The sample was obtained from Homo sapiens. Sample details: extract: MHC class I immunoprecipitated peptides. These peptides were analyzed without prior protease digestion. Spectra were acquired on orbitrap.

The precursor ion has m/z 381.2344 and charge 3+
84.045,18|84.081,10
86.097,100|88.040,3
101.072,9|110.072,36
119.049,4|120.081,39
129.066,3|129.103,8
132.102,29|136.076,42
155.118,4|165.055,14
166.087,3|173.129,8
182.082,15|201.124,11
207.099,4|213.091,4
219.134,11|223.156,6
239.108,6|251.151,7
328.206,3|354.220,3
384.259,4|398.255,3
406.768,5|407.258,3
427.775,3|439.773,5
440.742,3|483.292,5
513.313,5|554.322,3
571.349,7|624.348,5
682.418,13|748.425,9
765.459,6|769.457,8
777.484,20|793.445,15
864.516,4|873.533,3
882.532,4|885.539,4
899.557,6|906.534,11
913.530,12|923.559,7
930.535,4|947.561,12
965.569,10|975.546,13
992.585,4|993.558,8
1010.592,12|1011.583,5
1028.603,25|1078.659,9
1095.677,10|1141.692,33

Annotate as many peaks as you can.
{"84.045": "immonium Q-NH3", "84.081": "immonium K-NH3", "86.097": "immonium L/I", "101.072": "immonium Q", "110.072": "immonium H", "120.081": "immonium F", "132.102": "y1", "201.124": "y2-H2O", "219.134": "y2", "223.156": "a2", "251.151": "b2", "398.255": "b6(2+)", "554.322": "b4", "571.349": "y5-NH3", "682.418": "b5", "777.484": "b6-H2O", "873.533": "y7-H2O", "906.534": "b7-NH3", "923.559": "b7", "992.585": "b8-H2O", "993.558": "b8-NH3", "1010.592": "b8", "1141.692": "precursor"}

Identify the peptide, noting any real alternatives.
- HLRFKLQSL | confident

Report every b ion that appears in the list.
b2, b4, b5, b6, b7 and b8.

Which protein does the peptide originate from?
Leucine zipper protein 1 (LUZP1, Q86V48), residues 15 to 23.